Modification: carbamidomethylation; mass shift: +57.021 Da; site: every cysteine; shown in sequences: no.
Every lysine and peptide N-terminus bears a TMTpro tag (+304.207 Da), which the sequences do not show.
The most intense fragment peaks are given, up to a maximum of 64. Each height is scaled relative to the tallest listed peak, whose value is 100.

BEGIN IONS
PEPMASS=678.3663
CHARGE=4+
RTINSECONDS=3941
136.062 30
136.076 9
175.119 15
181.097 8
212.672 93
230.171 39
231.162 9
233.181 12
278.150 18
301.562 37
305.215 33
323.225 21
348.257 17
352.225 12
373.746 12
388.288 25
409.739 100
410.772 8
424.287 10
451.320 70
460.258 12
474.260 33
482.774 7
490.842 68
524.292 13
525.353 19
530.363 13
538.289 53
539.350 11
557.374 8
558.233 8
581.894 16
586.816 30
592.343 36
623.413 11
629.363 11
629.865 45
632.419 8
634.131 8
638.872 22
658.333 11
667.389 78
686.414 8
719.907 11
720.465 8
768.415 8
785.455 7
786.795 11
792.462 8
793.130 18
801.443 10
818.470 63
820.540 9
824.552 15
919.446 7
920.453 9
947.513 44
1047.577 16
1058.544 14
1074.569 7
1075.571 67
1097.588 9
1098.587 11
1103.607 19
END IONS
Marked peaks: y1 451.32, y3(2+) 490.84, b1(2+) 231.16, b3(2+) 352.23, b4 818.47, b4(2+) 409.74, b5 947.51, b5(2+) 474.26, b6 1075.57, b6(2+) 538.29, b7(2+) 586.82, y4-H3PO4(2+) 525.35, y5-H3PO4(2+) 581.89, b2-NH3 557.37, b3-NH3 686.41, b4-NH3 801.44, b6-NH3 1058.54, a6 1047.58, int. PK 530.36, tag ion 305.22
Potential peptides: {"RLEDEQPPT[Phospho]LS[Phospho]PKK": "near certain"}
Modifications: phosphorylation on T9 and phosphorylation on S11
Chemical formula: C95[13C]21H197N23[15N]6O39P2
Calculated monoisotopic mass: 2709.4325 Da
Precursor error: +1.3 ppm
Intensity explained: 46%
Bonds covered: 8 of 13
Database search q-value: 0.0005
Neutral mass: 2709.436 Da

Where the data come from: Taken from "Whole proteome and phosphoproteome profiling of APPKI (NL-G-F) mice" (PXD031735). The sample is from Mus musculus. Recorded for this sample: material: brain. For digestion, trypsin was used. MS2 spectra: HCD, acquired on Q Exactive HF.